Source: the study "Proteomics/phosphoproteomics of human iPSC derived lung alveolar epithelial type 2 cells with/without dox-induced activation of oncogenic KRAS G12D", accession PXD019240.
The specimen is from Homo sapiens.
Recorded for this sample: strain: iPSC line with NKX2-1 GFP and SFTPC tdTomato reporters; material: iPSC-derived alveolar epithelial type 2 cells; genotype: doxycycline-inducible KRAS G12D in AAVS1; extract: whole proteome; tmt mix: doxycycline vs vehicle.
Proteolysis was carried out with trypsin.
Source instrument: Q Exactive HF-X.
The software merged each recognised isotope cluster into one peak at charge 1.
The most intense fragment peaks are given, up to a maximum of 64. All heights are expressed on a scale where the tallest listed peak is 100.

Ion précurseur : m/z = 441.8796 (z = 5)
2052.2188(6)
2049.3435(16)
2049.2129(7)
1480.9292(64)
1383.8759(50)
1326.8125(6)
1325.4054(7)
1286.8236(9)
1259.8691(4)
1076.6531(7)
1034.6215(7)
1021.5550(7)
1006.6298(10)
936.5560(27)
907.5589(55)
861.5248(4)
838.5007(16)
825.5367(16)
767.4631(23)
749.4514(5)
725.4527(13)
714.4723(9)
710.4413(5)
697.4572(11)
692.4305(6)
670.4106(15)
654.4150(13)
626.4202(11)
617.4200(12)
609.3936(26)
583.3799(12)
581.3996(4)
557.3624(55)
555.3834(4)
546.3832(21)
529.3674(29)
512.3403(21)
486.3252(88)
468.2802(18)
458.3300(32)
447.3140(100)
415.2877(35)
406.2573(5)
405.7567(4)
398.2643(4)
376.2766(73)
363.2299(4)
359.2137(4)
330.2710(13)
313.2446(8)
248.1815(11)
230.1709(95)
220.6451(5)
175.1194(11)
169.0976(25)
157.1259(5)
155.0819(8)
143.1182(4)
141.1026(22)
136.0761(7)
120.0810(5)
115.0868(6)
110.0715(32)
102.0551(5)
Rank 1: K(+229.16)GAAPAPPGK(+229.16)TGPAVAK(+229.16) 0.75; (+229.16)-KGAAPAPPGK(+229.16)TGPAVAK(+229.16) 0.25
Localization is not certain.
Source protein: Treacle protein (TCOF1, Q13428) | Organism: Homo sapiens | Measured neutral mass: 2204.362 Da
Peak annotations for the first candidate:
mz,ion
447.31,y(2)
230.17,cleaved tag
486.33,b(3)
376.28,y(1)
1480.93,y(11)
557.36,b(4)
1383.88,y(10)
415.29,b(2)
458.33,a(3)
529.37,a(4)
609.39,int PPGK(+229.16)
169.10,int AP
767.46,int PPGK(+229.16)TG
141.10,int AP-CO
512.34,int PGK(+229.16)
546.38,y(3)
670.41,int PGK(+229.16)TG
725.45,b(6)
330.27,a(1)
654.42,b(5)
617.42,y(4)
697.46,a(6)
626.42,a(5)
1286.82,y(9)
714.47,y(5)
155.08,int PG
710.44,int PPGK(+229.16)T
398.26,b(2)-NH3
363.23,b(6)^2